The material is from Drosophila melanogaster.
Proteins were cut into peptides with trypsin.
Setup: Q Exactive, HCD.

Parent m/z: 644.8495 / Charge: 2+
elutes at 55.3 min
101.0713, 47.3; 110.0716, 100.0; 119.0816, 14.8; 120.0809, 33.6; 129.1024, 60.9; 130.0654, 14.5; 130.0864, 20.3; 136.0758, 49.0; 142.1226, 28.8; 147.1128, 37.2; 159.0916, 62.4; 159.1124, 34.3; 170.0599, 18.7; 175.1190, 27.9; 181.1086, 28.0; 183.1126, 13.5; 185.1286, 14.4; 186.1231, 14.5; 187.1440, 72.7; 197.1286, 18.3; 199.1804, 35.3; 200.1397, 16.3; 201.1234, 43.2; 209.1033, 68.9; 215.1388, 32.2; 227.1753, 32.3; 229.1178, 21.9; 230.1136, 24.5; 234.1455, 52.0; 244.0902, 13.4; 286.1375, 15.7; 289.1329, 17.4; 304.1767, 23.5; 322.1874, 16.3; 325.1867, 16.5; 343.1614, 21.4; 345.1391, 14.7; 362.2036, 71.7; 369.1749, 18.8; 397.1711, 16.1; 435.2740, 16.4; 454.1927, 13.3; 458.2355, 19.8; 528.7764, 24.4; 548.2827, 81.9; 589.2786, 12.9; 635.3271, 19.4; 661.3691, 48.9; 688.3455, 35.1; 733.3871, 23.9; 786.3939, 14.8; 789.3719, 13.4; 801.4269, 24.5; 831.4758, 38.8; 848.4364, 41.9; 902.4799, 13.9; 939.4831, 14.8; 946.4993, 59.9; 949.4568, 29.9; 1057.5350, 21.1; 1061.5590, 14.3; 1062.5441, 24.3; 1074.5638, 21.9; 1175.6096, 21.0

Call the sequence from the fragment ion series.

Taking the precursor at m/z 644.8495 with its charge of 2+, we get a neutral mass of 1287.684 Da.

y series from the C-terminal end, starting value H2O + H+ (19.018):
y1 147.1128: +128.0950 = K
y2 234.1455: +87.0327 = S
y(n) 362.2036: +128.0581 = possibly Q, or A + G
y(n) 548.2827: +186.0791 = W
y(n) 661.3691: +113.0864 = L/I
y(n) 831.4758: +170.1067 = possibly A + V, or G + L/I
y(n) 946.4993: +115.0235 = D
y(n) 1074.5638: +128.0645 = Q
y(n) 1175.6096: +101.0458 = T
How far from the last y ion to MH+? 113.08 = L/I

So far the sequence reads LTQD[gap 170.1067]LW[gap 128.0581]SK, with masses in place of the unread parts. Each L may be isoleucine.

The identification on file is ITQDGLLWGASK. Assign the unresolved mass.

170.1067 Da is GL, whose residues add up to 170.106.
128.0581 Da is GA, whose residues add up to 128.059.
Total: 1287.682 Da calculated, 1287.684 Da from the precursor.

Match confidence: very high
Ion assignments: y1 = 147.1128, y2 = 234.1455, y4 = 362.2036, y5 = 548.2827, y6 = 661.3691, y8 = 831.4758, y9 = 946.4993, y10 = 1074.5638, y11 = 1175.6096, b2 = 215.1388, y1-H2O = 129.1024, y1-NH3 = 130.0864, y10-NH3 = 1057.5350, y10-H2O++ = 528.7764, b2-H2O = 197.1286, b3-H2O = 325.1867, a2 = 187.1440, internal TQD = 345.1391, imm Q = 101.0713, imm W = 159.0916